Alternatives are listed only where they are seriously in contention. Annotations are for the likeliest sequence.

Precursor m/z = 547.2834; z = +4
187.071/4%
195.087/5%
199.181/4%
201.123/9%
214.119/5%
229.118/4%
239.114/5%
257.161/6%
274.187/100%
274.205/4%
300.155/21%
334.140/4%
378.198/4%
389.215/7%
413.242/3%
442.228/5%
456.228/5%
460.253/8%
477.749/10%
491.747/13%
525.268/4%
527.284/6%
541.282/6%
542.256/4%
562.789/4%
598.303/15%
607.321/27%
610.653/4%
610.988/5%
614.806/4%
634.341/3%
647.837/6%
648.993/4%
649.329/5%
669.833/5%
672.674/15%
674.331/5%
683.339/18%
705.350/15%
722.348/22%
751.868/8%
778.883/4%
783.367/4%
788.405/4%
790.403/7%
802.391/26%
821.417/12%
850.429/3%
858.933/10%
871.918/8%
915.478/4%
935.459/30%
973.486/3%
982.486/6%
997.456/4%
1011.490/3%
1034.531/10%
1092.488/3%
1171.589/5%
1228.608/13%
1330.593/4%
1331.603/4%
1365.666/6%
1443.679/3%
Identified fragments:
- y(2), 274.187
- y(3), 389.215
- y(4), 460.253
- y(5), 607.321
- y(6), 722.348
- y(7), 821.417
- y(8), 935.459
- y(9), 1034.531
- y(10), 1171.589
- y(11), 1228.608
- y(11)++, 614.806
- y(12), 1365.666
- y(12)++, 683.339
- y(13)++, 751.868
- y(14)++, 802.391
- y(15)++, 858.933
- y(16)++, 915.478
- y(16)+++, 610.653
- y(17)+++, 648.993
- y(18)+++, 672.674
- b(15)++, 790.403
- y(2)-NH3, 257.161
- y(12)-H2O++, 674.331
- internal-AD, 187.071
- internal-HG, 195.087
- internal-DI-CO, 201.123
- internal-VN, 214.119
- internal-DI, 229.118
- internal-TH, 239.114
- internal-IAD, 300.155
- internal-DFA, 334.140
- internal-IADI, 413.242
- y(16)+++ 13C, 610.988
- y(17)+++ 13C, 649.329
Peptide candidates:
#1 GIADIITHHGHVNVDFADVR [99%]
Mods: none | Elemental formula: C96H148N30O29 | Precursor mass error: +0.8 ppm | Intensity explained: 71% | Cleavages seen: 17 of 19 | Protein: Cell division protein FtsZ (ftsZ, Q8KGD8) | Residues: 202-221

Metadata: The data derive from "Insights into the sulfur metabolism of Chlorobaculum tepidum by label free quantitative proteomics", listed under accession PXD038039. Biological source: Chlorobaculum tepidum TLS. The sample: material: whole cell lysate; time: 20 hours post incubation. Digestion: trypsin. Method used for fragmentation: HCD.